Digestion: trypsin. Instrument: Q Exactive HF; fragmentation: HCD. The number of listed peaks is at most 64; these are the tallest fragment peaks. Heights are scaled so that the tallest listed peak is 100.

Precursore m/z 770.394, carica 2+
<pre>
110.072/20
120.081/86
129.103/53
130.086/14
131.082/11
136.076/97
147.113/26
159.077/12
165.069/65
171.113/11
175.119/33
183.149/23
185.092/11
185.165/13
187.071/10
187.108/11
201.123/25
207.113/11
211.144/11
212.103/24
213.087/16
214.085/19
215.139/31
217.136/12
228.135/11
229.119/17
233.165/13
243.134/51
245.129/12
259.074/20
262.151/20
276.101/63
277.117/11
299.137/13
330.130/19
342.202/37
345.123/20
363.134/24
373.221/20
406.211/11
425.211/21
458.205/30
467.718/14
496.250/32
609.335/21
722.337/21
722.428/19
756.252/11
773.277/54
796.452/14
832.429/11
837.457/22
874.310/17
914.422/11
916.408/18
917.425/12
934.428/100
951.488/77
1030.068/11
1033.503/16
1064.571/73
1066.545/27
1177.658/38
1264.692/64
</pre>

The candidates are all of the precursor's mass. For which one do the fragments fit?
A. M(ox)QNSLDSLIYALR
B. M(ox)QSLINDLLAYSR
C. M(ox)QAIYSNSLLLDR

B; M(ox)QSLINDLLAYSR. The b and y ion matches total 3 for A, 11 for B and 3 for C.

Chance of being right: 99%
Fragment annotation: 136.08 [immonium Y], 951.49 [y8], 1064.57 [y9], 1264.69 [y11], 276.10 [b2], 1177.66 [y10], 342.20 [internal-DLL], 175.12 [y1], 496.25 [y4], 458.21 [b4-H2O], 201.12 [internal-SL], 363.13 [b3], 212.10 [b2-CH4SO], 425.21 [y3], 609.34 [y5], 259.07 [b2-NH3], 345.12 [b3-H2O], 262.15 [y2], 229.12 [internal-DL], 299.14 [b3-CH4SO], 228.14 [internal-IN], 914.42 [b8-NH3]